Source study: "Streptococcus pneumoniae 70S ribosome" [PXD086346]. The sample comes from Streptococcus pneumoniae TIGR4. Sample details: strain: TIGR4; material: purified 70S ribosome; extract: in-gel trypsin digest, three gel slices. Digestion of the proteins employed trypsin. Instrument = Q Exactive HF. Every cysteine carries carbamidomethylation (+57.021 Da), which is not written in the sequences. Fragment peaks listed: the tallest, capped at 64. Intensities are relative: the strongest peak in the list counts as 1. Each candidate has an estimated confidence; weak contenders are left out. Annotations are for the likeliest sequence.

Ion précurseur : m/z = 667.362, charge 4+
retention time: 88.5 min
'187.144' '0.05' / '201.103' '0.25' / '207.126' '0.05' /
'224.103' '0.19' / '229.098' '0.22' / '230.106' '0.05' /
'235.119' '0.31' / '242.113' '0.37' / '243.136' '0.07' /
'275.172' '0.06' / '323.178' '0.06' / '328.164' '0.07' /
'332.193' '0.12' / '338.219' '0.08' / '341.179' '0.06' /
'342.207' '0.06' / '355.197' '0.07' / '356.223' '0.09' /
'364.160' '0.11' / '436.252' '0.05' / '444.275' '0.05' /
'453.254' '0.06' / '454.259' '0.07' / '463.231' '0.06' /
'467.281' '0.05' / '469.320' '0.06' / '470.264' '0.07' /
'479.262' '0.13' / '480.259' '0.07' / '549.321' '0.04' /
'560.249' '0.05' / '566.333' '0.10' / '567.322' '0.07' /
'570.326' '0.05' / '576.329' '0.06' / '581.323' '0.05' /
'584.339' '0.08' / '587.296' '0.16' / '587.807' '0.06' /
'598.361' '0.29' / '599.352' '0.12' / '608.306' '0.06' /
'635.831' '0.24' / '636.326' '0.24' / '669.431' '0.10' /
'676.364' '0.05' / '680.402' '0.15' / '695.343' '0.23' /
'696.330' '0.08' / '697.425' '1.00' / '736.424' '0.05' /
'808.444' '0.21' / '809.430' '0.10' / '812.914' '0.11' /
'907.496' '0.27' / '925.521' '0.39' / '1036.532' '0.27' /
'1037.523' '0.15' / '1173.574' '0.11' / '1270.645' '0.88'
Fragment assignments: 275.172 y3 +GAK, 332.193 y4 +G, 479.262 y5 +F, 608.306 y6 +E, 695.343 y7 +S, 907.496 y9 +VL, 1036.532 y10 +E, 1173.574 y11 +H, 587.296 y11^2, 1270.645 y12 +P, 635.831 y12^2, 356.223 b3 +KNL, 469.320 b4 +I, 598.361 b5 +E, 697.425 b6 +V, 925.521 b8 +PM, 812.914 y16-H2O^2, 338.219 b3-H2O, 581.323 b5-NH3, 680.402 b6-NH3, 454.259 b8-H2O^2, 669.431 a6, 207.126 int PH-CO, 235.119 int PH, 243.136 int IE, 364.160 int PHE, 463.231 int PHEV, 470.264 int NLIE
Proposed sequence: KNLIEVPMVGTTIPHEVLSEFGGAK (99%)
Mods: none; Cleavages seen: 14 of 24; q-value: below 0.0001; Observed mass: 2665.419 Da; Residues the ladder does not order: K1-L3, P7-M8, V9-I13, V17-L18, G23-K25